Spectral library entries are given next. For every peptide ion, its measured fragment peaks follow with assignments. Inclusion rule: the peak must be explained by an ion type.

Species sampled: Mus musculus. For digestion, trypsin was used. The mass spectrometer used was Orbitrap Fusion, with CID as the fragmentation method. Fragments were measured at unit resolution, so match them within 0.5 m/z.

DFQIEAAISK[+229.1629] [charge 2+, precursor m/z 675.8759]
376.37;91.9 y1+
377.23;3.2 y1+ isotope
391.33;2.9 b3+
445.36;3.0 y2-H2O+
463.38;100.0 y2+
504.40;5.4 b4+
576.48;30.8 y3+
633.42;5.9 b5+
647.58;15.4 y4+
704.43;9.1 b6+
718.49;12.9 y5+
775.45;32.8 b7+
776.47;1.4 b7+ isotope
847.62;10.9 y6+
860.52;2.7 a8+
870.52;4.4 b8-H2O+
888.52;68.3 b8+
889.56;5.5 b8+ isotope
957.60;3.7 b9-H2O+
975.59;78.8 b9+
976.65;2.4 b9+ isotope
Est. probability: 99%

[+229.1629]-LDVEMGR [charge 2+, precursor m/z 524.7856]
158.13;11.2 y1-NH3+
215.14;5.3 y2-NH3+
232.26;2.5 y2+
315.35;4.4 a1+
343.34;9.2 b1+
346.28;6.0 y3-NH3+
363.23;84.9 y3+
458.33;80.5 b2+
515.63;10.2 p-H2O++
557.39;5.5 b3+
591.35;93.7 y5+
658.42;6.7 a4+
686.52;100.0 b4+
706.52;15.5 y6+
789.51;5.9 a5+
799.54;2.3 b5-H2O+
817.41;11.8 b5+
874.58;20.3 b6+
Est. probability: 99%